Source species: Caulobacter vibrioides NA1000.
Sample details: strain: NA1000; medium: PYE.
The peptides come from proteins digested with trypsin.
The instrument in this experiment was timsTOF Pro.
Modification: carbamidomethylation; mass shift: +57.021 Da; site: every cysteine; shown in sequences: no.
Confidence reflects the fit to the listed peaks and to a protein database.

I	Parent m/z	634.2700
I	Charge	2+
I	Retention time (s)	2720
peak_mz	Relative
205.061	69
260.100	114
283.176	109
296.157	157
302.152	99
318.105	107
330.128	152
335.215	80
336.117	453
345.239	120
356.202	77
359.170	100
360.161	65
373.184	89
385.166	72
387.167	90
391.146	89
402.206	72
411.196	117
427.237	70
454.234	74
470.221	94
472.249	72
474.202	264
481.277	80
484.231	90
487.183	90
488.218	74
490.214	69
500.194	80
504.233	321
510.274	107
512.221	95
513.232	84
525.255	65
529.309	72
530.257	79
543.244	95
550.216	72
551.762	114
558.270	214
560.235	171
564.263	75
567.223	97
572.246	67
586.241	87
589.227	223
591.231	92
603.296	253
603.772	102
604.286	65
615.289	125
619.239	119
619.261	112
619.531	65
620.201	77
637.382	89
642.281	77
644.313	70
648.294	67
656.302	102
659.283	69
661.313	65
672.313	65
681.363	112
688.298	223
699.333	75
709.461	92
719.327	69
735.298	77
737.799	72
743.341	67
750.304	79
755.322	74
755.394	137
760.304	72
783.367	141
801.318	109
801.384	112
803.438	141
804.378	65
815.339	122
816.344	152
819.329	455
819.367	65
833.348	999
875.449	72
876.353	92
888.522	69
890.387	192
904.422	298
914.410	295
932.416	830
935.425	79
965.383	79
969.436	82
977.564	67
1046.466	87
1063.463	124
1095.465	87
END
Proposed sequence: MIGAMVDDVMGE, confident
Monoisotopic mass: 1266.5294 Da; Error: -3.1 ppm; Share of listed intensity explained: 33%; Backbone bonds with an ion: 8 of 11; Measured neutral mass: 1266.525 Da; Termini: one end was not made by the enzyme; Residues whose order the peaks leave open: M1-G3, G11-E12
Peak labels: 336.117 (y3), 550.216 (y5), 302.152 (b3), 373.184 (b4), 504.233 (b5), 603.296 (b6), 833.348 (b8), 932.416 (b9), 1063.463 (b10), 318.105 (y3-H2O), 815.339 (b8-H2O), 914.410 (b9-H2O), 904.422 (a9), 330.128 (int VDD), 359.170 (int GAMV)